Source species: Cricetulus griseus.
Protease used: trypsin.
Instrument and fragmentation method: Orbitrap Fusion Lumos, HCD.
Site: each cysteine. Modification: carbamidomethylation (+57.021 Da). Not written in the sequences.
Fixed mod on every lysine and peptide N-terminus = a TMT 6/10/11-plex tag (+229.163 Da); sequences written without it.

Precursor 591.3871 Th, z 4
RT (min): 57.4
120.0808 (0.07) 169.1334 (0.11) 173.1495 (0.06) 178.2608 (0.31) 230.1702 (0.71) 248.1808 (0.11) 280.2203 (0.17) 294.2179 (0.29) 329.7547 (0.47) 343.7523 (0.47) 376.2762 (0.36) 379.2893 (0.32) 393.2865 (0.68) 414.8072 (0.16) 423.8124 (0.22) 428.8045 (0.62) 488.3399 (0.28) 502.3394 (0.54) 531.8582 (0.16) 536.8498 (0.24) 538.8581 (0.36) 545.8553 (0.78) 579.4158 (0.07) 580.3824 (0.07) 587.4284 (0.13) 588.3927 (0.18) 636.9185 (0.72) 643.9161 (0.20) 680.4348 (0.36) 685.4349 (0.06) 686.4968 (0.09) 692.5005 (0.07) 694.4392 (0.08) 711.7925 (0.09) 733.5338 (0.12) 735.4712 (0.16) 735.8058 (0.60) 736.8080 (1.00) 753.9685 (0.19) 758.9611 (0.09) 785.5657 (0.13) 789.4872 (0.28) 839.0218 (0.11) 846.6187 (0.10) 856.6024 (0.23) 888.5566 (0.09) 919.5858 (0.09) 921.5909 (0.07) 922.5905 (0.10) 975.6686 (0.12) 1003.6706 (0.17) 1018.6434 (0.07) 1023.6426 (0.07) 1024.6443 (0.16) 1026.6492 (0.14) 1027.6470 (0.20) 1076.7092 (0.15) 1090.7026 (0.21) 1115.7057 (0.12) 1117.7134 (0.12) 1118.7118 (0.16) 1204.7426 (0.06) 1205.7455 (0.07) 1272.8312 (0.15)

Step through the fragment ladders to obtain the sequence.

The precursor's neutral mass is 2361.519 Da, given m/z 591.3871 and charge 4+.

Series: y; read from: C-terminus; start: water plus a proton (19.018):
y1 376.2762: +357.2584 = K(+229.16)
y2 733.5338: +357.2576 = K(+229.16)
y3 846.6187: +113.0849 = L/I
y4 975.6686: +129.0499 = E
y5 1076.7092: +101.0406 = T
y7 1272.8312: +196.1220 = possibly P + V
Mass difference, last y ion to MH+: 1089.70 = a gap of unknown composition

b series from the N-terminal end, starting value H+ (1.007):
b1 587.4284: +586.4211 = K(+229.16) with the terminal +229.16
b2 686.4968: +99.0684 = V
b3 785.5657: +99.0689 = V
b4 856.6024: +71.0367 = A
b5 1003.6706: +147.0682 = F
b6 1090.7026: +87.0320 = S

Putting the steps together: KVVAFS<196.1220>TELKK. This is not a full sequence. I and L are not distinguished.

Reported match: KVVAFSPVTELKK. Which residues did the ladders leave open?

Gap 196.1220 -> PV (196.121)
Calculated mass 2361.517 Da; observed 2361.519 Da.

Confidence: 99%
Fragment matches: b6^2+ = 545.8553; y7^2+ = 636.9185; intact tag = 230.1702; b3^2+ = 393.2865; b4^2+ = 428.8045; b5^2+ = 502.3394; b2^2+ = 343.7523; y1 = 376.2762; y5^2+ = 538.8581; y8^2+ = 680.4348; b1^2+ = 294.2179; y10^2+ = 789.4872; b6-H2O^2+ = 536.8498; b4 = 856.6024; y3^2+ = 423.8124; b6 = 1090.7026; b8^2+ = 643.9161; y9^2+ = 753.9685; y6^2+ = 588.3927; b5 = 1003.6706; y5 = 1076.7092; y7 = 1272.8312; b3 = 785.5657; b1 = 587.4284; y2 = 733.5338; y4 = 975.6686; y11^2+ = 839.0218; y3 = 846.6187; b10^2+ = 758.9611; b2 = 686.4968; y12^2+ = 888.5566; b9^2+ = 694.4392; imm. F = 120.0808; b9-H2O^2+ = 685.4349